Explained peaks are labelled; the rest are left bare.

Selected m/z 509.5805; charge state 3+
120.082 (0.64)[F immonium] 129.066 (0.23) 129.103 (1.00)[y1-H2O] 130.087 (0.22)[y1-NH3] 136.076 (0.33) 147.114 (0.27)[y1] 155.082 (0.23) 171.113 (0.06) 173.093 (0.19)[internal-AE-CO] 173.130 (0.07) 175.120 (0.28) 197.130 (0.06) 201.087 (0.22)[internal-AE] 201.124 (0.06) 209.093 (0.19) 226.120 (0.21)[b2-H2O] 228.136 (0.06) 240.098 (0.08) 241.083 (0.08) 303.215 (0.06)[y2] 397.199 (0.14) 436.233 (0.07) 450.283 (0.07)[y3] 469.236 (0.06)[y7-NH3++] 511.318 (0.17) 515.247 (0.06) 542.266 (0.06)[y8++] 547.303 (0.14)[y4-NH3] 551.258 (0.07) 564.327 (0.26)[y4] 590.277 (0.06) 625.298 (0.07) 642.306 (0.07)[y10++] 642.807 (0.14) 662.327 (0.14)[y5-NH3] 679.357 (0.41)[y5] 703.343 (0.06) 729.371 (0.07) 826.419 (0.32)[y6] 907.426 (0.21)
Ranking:
1. DKAEEQFDNFRK [0.99]
Mods: none
Theoretical neutral mass: 1525.7161 Da
Explained intensity: 60%
Bonds covered: 8 of 11
Residues whose order the peaks leave open: D1-K2, A3-E4, E5-Q6

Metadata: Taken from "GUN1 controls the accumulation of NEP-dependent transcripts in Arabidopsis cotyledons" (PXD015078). Organism(s): Arabidopsis thaliana. The enzyme used for digestion was trypsin. Note that the instrument was Q Exactive.